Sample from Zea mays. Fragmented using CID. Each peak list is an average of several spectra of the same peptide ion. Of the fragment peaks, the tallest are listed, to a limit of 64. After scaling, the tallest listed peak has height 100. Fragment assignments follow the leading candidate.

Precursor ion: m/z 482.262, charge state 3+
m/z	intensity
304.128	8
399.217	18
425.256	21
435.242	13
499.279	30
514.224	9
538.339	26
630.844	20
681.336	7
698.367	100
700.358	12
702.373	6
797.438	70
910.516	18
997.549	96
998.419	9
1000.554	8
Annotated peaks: 399.217 is y6++, 425.256 is y3, 499.279 is y8++, 538.339 is y4, 681.336 is y5-NH3, 698.367 is y5, 797.438 is y6, 910.516 is y7, 997.549 is y8
Best match: GQYVSLVC[Carbamidomethyl]LLHR - almost certain, 99%
Modified residues: carbamidomethylation on C8 | Formula: C64H105N19O17S | Theoretical neutral mass: 1443.7657 Da | Bond coverage: 6 of 11